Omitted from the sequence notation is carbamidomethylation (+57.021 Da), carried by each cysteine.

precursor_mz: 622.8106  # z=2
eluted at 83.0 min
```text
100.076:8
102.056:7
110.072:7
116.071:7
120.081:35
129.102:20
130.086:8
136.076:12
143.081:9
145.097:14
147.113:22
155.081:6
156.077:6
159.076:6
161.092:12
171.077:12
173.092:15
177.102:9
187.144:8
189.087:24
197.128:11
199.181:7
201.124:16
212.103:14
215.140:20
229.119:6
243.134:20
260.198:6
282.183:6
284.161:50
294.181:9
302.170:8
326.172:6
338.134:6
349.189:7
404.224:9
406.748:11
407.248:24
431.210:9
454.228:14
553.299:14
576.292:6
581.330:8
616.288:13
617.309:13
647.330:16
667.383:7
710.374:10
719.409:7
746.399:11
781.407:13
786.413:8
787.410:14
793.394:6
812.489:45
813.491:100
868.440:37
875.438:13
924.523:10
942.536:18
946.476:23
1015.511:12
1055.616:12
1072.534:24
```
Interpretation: ATGFSAESSLFK
Est. probability: 99%
Mods: none; Chemical formula: C56H85N13O19; Calculated mass: 1243.6085 Da; Precursor mass error: -1.5 ppm; Cleavages seen: 8 of 11; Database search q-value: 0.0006; Precursor neutral mass: 1243.607 Da; Peptide ends: one end was not made by the enzyme; Order not fixed by the main ion series: A1-T2, S8-L10
Identified fragments:
102.06: immonium E
120.08: immonium F
129.10: y1-H2O
130.09: y1-NH3
145.10: a2
147.11: y1
155.08: b2-H2O
173.09: b2
212.10: b3-H2O
294.18: y2
581.33: y5
710.37: y6
781.41: y7
868.44: y8
1015.51: y9
1072.53: y10

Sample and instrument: Peptides were produced with trypsin as the protease. Ions fragmented via HCD.